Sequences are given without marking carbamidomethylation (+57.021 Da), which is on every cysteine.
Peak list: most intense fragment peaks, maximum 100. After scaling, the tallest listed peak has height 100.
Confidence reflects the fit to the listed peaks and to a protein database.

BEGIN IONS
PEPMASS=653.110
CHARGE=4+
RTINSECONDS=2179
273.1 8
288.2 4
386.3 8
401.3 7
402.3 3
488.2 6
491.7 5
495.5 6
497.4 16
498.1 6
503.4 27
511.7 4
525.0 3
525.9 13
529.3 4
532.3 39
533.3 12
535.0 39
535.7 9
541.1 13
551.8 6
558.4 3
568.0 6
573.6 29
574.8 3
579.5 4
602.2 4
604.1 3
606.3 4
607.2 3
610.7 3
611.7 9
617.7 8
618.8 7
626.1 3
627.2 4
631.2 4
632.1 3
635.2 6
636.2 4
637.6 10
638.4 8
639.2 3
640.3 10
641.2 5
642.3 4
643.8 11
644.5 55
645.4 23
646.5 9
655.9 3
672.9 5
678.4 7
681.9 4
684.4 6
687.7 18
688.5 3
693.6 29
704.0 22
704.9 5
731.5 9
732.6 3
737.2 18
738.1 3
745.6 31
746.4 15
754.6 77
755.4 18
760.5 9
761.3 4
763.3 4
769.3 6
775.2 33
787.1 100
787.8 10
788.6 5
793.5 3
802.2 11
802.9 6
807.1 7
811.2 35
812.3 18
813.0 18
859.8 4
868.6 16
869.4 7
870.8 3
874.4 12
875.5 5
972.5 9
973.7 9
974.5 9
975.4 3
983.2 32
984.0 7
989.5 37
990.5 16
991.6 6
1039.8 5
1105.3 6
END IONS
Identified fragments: {"y6": 763.3, "y8": 989.5, "y12^2": 754.6, "y14^2": 868.6, "b6": 775.2, "b7": 874.4, "b8": 973.7, "b13^2": 811.2, "b13^3": 541.1, "b7 iso1": 875.5, "y8 iso1": 990.5}
Match: EYLRVNVVKTCEEILNYVLVR, 0.80

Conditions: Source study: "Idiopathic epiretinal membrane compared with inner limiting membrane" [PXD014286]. The sample originates from Homo sapiens. Recorded for this sample: material: epiretinal membrane; clinical group: idiopathic epiretinal membrane. Digestion protease: trypsin. The spectra come from Orbitrap Fusion, and fragmentation was by CID. Expect fragment mass errors of up to 0.5 m/z.